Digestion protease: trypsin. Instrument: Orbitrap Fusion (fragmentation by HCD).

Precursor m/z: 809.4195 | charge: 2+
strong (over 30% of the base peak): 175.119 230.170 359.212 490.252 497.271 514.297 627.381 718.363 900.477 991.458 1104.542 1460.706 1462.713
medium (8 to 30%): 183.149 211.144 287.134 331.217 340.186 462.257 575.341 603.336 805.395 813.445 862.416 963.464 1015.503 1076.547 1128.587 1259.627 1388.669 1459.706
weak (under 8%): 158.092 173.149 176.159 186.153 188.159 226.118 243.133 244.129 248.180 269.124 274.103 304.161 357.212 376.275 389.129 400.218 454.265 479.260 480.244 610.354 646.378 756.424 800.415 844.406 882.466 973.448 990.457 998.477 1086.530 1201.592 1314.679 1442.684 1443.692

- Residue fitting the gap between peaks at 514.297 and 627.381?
  A gap of 113.084 fits leucine or isoleucine (L/I), residue mass 113.084.

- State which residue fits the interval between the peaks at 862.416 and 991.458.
  Spacing 129.042 -> glutamate (E), residue mass 129.043.

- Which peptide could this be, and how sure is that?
  (tmt)-EMLDSGELPLER [0.99]

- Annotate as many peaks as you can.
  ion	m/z
y1	175.12
y2	304.16
y4	514.30
y5	627.38
y6	756.42
y7	813.45
y8	900.48
y9	1015.50
y10	1128.59
y11	1259.63
b1	359.21
b2	490.25
b3	603.34
b4	718.36
b5	805.40
b6	862.42
b7	991.46
b8	1104.54
b9	1201.59
b10	1314.68
y1-NH3	158.09
y2-NH3	287.13
y3-NH3	400.22
y4-NH3	497.27
y5-NH3	610.35
y8-H2O	882.47
y9-NH3	998.48
b6-H2O	844.41
b7-H2O	973.45
b8-H2O	1086.53
a1	331.22
a2	462.26
a3	575.34
a7	963.46
a8	1076.55
precursor-H2O^2	800.42
internal LP-CO	183.15
internal LP	211.14
internal EL	243.13
internal SGE	274.10
internal ELP	340.19
internal DSGE	389.13
intact tag	230.17